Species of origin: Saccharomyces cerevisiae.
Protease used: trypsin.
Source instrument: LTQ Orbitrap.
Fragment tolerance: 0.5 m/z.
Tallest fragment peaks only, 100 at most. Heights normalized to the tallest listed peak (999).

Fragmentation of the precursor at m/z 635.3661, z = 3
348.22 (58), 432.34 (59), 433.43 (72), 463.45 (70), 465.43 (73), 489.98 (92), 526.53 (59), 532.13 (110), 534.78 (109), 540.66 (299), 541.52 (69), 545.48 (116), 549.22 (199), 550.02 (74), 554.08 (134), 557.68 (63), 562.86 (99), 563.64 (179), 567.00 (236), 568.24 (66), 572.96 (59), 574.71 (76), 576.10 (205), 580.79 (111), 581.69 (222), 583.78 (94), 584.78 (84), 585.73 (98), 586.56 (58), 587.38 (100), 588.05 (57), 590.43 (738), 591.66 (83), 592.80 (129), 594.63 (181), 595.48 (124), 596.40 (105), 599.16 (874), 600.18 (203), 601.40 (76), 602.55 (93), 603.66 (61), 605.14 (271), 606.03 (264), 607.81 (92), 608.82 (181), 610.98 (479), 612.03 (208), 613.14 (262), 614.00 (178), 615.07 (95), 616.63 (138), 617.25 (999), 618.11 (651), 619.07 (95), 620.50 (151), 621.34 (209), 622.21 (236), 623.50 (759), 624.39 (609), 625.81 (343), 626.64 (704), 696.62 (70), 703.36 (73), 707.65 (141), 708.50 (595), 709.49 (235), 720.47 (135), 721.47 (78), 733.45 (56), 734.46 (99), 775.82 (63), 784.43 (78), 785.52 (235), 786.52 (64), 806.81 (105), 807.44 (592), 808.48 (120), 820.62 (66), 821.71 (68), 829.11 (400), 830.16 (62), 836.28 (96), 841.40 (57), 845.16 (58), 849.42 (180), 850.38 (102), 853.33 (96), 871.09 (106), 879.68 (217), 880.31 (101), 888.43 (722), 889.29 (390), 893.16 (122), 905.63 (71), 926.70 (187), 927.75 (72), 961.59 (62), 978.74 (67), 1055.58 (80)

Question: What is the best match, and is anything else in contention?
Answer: {"K[Label:13C(6)]LSK[Label:13C(6)]EEQELVNEQLAK[Label:13C(6)]": "high"}

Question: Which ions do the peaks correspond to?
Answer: {"465.43": "y4", "549.22": "b9^2+", "599.16": "b10^2+", "708.50": "y6", "709.49": "y6 isotope", "720.47": "b12^2+", "784.43": "b13^2+", "785.52": "y13^2+", "807.44": "y7", "808.48": "y7 isotope", "829.11": "y14^2+"}

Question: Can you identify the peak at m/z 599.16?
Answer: Peak at m/z 599.16, assigned b10^2+: the first 10 residues (KLSKEEQELV), charge 2+.

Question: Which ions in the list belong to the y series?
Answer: y4, y6, y7, y13 and y14.